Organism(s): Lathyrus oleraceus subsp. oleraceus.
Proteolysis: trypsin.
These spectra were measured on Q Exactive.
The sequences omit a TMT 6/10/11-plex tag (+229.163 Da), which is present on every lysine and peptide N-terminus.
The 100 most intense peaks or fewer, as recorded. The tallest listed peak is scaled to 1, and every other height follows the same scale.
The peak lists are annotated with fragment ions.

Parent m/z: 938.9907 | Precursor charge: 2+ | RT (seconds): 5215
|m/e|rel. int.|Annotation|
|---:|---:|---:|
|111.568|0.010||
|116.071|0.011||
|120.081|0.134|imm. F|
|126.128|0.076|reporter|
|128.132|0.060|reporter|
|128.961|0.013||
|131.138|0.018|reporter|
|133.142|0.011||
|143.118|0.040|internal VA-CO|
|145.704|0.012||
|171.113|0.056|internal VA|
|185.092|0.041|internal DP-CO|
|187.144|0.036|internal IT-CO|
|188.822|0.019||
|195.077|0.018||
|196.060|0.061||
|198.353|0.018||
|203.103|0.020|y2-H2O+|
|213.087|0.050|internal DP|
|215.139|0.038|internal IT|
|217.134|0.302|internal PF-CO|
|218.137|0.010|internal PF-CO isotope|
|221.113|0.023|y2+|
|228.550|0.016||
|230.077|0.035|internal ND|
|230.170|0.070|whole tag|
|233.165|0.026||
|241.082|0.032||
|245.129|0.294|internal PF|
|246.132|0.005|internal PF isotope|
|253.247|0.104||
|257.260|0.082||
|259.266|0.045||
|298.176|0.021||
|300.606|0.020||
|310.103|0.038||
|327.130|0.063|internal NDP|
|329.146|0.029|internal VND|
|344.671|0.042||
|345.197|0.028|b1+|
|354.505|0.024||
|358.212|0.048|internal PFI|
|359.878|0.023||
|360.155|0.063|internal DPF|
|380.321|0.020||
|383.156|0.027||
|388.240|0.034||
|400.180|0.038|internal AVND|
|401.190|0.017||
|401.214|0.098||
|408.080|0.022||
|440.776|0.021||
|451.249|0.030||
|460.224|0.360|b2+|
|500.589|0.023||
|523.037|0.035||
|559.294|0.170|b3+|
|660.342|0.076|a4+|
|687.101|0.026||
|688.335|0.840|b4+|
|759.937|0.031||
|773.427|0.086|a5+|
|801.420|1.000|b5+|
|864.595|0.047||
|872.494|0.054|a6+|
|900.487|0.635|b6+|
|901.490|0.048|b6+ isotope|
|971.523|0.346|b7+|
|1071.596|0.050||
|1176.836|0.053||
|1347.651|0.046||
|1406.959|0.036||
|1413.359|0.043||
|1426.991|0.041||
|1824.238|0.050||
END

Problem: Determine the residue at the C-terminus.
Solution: Threonine [T].

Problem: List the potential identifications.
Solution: DDVELVAVNDPFITT (confidence 99%)

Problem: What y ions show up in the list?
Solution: y2.

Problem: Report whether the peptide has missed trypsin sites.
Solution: No.